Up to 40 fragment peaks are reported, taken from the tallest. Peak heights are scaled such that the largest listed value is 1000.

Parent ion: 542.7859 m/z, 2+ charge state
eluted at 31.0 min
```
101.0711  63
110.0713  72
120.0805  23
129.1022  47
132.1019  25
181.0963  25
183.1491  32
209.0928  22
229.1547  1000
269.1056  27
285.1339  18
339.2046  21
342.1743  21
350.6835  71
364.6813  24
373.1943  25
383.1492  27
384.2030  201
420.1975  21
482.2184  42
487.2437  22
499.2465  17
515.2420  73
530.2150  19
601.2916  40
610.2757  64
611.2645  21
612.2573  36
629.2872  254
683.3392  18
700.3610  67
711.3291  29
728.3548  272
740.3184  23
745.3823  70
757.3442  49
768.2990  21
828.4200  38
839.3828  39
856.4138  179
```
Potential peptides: {"VFHMNVQPL": "high"}
Calculated monoisotopic mass: 1083.5535 Da | Precursor error: +3.4 ppm | Bonds covered: 6 of 8 | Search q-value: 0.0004 | Source protein: Beta-hexosaminidase Amuc_2136 (Amuc_2136, B2UPR7)
Fragment ions: Imm-Q = 101.0711, Imm-H = 110.0713, Imm-F = 120.0805, y1 = 132.1019, y2 = 229.1547, internal HM = 269.1056, internal FH = 285.1339, y3-H2O = 339.2046, internal NVQ = 342.1743, b6^2+ = 364.6813, internal HMN = 383.1492, b3 = 384.2030, b7-NH3^2+ = 420.1975, internal HMNV = 482.2184, b4 = 515.2420, internal FHMN = 530.2150, a5 = 601.2916, b5-NH3 = 612.2573, b5 = 629.2872, a6 = 700.3610, b6-NH3 = 711.3291, b6 = 728.3548, a7 = 828.4200, b7-NH3 = 839.3828, b7 = 856.4138

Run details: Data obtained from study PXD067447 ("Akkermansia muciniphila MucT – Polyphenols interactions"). Organism: Akkermansia muciniphila ATCC BAA-835. Sample conditions: strain: MucT (ATCC BAA-835); material: cells; medium: basal medium; treatment: vehicle control; time: 12 h. Enzymatic digestion was performed using trypsin. Data were collected with HCD fragmentation on Orbitrap Exploris 480.